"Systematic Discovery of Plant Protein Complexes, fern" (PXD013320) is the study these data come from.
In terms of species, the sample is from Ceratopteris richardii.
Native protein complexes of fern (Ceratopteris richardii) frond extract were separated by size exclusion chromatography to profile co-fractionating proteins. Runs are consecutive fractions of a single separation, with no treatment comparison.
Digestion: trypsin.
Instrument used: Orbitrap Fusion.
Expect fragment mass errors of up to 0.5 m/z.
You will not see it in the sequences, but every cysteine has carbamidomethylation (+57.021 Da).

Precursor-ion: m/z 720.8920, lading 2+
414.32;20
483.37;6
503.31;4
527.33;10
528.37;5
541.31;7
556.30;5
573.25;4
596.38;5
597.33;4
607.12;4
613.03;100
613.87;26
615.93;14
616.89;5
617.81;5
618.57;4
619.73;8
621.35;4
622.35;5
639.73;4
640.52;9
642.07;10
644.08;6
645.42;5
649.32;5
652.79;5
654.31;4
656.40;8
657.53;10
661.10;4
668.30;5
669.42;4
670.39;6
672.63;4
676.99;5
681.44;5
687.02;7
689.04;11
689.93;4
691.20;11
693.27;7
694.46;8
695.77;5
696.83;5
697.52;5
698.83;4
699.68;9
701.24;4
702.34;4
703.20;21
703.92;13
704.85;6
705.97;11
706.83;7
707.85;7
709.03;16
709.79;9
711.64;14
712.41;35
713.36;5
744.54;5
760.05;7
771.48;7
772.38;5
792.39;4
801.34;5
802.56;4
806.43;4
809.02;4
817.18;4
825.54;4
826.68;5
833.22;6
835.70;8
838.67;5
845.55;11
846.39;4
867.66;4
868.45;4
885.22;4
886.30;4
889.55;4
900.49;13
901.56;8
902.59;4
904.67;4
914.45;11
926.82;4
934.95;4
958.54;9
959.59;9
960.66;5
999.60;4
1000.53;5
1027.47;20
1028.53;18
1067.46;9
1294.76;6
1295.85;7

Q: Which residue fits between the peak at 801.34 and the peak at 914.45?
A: The peaks are 113.11 apart, matching leucine or isoleucine (L/I) with residue mass 113.08.

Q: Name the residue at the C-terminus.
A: It is lysine (K).

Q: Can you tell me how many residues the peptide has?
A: The peptide has 13 residues.

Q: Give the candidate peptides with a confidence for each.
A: TDPQVEMIIPAVK (confident, 99%)

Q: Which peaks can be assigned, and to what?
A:
| m/z | ion |
|---|---|
| 613.03 | y11++ |
| 1027.47 | b9 |
| 414.32 | y4 |
| 900.49 | y8 |
| 914.45 | b8 |
| 527.33 | y5 |
| 640.52 | y6 |
| 901.56 | y8 isotope |
| 541.31 | b5 |
| 771.48 | y7 |
| 1294.76 | b12 |
| 801.34 | b7 |
| 999.60 | y9 |